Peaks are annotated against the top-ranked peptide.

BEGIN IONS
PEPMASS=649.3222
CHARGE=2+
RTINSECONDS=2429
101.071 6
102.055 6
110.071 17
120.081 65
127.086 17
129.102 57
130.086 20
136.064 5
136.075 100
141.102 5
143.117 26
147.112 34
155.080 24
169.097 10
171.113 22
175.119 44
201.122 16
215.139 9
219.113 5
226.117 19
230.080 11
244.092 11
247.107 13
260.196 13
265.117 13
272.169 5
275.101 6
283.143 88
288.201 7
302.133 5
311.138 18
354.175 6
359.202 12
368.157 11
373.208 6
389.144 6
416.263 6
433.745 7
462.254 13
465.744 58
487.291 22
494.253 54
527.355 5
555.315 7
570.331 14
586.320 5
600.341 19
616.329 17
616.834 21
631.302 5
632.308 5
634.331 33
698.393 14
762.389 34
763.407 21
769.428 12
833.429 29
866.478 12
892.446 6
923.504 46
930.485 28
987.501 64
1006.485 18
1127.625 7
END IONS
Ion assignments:
136.08 Y immonium
283.14 a2
120.08 F immonium
987.50 y9
465.74 y8++
494.25 y9++
923.50 y9-CH4SO
175.12 y1
762.39 y6
634.33 y5
833.43 y7
930.49 y8
155.08 int GP
487.29 y4
226.12 int GPA
311.14 b2
127.09 int GP-CO
698.39 y6-CH4SO
570.33 y5-CH4SO
462.25 y9-CH4SO++
769.43 y7-CH4SO
866.48 y8-CH4SO
368.16 b3
169.10 int PA
288.20 y2
433.75 y8-CH4SO++
354.18 int GPAQ
416.26 y3
101.07 Q immonium
141.10 int PA-CO
What it could be:
1) FYGPAQM(+15.99)AQIR 99%
PTMs: oxidation on M7
Molecular formula: C58H88N16O16S
Error: +1.0 ppm
Intensity explained: 66%
Backbone bonds with an ion: 9 of 10
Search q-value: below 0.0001
Protein match: Polyadenylate-binding protein (100113726, A0A7M7J6Q0)
Taxon: Nasonia vitripennis
Measured neutral mass: 1296.630 Da
Residues the ladder does not order: F1-Y2

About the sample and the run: The sample under study is from Nasonia vitripennis. The digest was prepared with trypsin. The spectra were recorded on Q Exactive HF.